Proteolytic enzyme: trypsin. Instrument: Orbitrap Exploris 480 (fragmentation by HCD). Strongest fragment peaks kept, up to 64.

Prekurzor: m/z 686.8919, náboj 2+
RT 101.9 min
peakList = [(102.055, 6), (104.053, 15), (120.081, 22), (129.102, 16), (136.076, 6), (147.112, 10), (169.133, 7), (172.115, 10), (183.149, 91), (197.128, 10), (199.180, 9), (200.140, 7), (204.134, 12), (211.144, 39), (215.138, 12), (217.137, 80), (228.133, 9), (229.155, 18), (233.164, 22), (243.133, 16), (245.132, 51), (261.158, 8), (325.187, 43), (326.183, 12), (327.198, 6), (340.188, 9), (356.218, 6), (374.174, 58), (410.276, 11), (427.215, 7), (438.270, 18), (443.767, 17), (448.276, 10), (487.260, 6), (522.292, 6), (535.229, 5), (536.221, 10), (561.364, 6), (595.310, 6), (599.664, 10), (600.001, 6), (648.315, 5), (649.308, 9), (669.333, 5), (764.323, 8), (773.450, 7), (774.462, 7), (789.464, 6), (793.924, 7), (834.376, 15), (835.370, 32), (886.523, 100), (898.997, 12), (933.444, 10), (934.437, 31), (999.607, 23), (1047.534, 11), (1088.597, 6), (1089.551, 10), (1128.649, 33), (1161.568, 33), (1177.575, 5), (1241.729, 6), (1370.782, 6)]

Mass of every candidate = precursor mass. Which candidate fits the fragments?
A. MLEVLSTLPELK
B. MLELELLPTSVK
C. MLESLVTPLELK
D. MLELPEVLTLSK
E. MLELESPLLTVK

The peptide is MLELPEVLTLSK (D).

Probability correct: 99%
Identified fragments:
mz,ion
147.11,y1 +K
448.28,y4 +TLS
561.36,y5 +L
789.46,y7 +EV
886.52,y8 +P
443.77,y8++
999.61,y9 +L
1128.65,y10 +E
1241.73,y11 +L
245.13,b2 +ML
374.17,b3 +E
487.26,b4 +L
129.10,y1-H2O
217.14,a2
340.19,ELP internal
356.22,LEL internal
102.06,E immonium
104.05,M immonium